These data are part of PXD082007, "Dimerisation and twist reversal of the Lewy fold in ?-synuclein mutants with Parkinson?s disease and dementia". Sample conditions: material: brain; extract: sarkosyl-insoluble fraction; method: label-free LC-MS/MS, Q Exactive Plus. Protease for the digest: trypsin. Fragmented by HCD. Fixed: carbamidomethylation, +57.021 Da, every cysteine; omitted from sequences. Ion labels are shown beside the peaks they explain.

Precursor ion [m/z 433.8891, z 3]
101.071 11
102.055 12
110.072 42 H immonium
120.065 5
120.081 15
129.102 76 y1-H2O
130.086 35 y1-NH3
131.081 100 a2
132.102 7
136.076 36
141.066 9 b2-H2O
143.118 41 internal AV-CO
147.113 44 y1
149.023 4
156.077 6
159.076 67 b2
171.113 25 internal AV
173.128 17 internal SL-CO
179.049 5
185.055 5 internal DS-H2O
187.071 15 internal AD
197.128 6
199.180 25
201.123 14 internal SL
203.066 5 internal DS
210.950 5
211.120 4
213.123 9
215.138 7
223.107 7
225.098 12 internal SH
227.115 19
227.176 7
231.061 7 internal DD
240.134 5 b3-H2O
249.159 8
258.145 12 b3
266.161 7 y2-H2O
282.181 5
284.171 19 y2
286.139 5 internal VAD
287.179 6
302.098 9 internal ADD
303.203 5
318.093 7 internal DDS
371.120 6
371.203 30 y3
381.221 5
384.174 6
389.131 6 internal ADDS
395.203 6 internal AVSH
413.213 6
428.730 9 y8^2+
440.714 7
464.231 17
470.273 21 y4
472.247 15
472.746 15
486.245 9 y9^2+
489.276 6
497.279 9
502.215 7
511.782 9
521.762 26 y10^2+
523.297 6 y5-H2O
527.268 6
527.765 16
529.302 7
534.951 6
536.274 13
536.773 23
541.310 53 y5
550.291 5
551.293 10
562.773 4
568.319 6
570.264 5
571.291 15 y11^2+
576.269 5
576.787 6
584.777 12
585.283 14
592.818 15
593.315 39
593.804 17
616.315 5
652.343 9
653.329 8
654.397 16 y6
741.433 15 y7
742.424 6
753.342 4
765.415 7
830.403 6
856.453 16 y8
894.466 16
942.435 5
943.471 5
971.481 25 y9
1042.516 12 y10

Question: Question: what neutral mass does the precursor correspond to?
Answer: That works out to 1298.645 Da: (m/z − 1.00728) × 3.

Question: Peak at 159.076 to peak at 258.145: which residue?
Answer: The observed gap, 99.069, agrees with the residue mass of valine (V), 99.068.

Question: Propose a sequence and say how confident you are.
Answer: SAVADDSLAVSHK - confident, 99%

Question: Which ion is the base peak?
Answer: m/z 131.081 is a2: the first 2 residues (SA), charge 1+, minus CO.

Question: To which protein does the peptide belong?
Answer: Ankyrin-2 (ANK2, Q01484), residues 2422 to 2434.